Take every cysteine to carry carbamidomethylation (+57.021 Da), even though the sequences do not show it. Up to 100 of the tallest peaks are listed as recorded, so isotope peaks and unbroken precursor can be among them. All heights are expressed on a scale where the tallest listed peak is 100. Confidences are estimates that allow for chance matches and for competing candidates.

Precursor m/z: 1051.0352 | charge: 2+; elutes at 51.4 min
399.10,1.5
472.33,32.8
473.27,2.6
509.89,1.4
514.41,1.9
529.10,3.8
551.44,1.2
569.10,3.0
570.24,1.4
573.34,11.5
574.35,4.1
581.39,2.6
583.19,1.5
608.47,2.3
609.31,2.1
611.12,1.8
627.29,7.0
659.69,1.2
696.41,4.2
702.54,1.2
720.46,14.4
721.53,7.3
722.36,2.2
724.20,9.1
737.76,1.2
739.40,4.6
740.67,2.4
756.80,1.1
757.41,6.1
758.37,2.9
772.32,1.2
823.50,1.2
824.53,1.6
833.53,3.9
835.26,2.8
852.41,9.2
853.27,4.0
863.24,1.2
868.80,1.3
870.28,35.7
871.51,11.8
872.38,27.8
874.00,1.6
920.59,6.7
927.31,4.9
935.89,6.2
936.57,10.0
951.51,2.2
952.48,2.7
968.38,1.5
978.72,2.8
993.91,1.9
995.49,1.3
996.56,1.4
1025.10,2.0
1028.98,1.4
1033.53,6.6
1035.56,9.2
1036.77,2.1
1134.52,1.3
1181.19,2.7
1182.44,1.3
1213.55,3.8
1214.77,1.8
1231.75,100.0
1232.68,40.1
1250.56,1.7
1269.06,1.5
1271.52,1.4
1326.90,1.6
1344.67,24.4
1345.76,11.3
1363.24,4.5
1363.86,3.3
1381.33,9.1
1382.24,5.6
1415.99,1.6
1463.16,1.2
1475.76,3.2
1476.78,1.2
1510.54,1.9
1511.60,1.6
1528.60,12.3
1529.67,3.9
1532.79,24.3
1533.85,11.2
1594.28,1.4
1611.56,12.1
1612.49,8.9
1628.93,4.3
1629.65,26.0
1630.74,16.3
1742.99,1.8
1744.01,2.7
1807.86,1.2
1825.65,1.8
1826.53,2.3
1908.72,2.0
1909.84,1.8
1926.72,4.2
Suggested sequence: DDQPIGMLPVDSIFTPVTR
Confidence: near certain
PTMs: none
Molecular formula: C93H149N23O30S
Monoisotopic mass: 2100.0561 Da
Precursor error: -0.1 ppm
Intensity explained: 69%
Backbone bonds with an ion: 11 of 18
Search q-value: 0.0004
Measured neutral mass: 2100.056 Da
Residues whose order the peaks leave open: D1-Q3, P4-I5, P9-V10, P16-R19
Fragment annotation:
ion	m/z
y4	472.33
y5	573.34
y6	720.46
y7	833.53
y8	920.59
y9	1035.56
y11	1231.75
y12	1344.67
y13	1475.76
y14	1532.79
y16++	872.38
b5	569.10
b7	757.41
b8	870.28
b14	1528.60
b15	1629.65
y11-H2O	1213.55
y15-NH3	1628.93
b7-H2O	739.40
b8-H2O	852.41
y4 M+1	473.27
b5 M+1	570.24
y5 M+1	574.35
y6 M+1	721.53
b7 M+1	758.37
y11 M+1	1232.68
y12 M+1	1345.76
y13 M+1	1476.78
b14 M+1	1529.67
y14 M+1	1533.85
b15 M+1	1630.74

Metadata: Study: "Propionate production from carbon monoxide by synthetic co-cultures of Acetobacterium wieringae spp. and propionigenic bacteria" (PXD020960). Species in the dataset: Acetobacterium wieringae and Anaerotignum neopropionicum DSM 3847. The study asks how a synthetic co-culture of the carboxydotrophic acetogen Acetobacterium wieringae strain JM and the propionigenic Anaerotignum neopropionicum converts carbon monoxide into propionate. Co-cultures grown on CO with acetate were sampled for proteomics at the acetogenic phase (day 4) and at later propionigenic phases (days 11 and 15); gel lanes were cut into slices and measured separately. Sample details: strain: Acetobacterium wieringae strain JM + Anaerotignum neopropionicum DSM 3847; material: cell pellet; treatment: carbon monoxide with 20 mM acetate; medium: basal medium with 1 mM formate, 0.1 g/L yeast extract, 20 mM acetate, CO/N2/CO2 (50:30:20) headspace; time: day 15; extract: SDS lysate, in-gel trypsin digest; fraction: gel slice 2. Proteolysis was carried out with trypsin. Peptides were fragmented with CID and the spectra were recorded on LTQ Orbitrap. Fragments were measured at unit resolution, so match them within 0.5 m/z.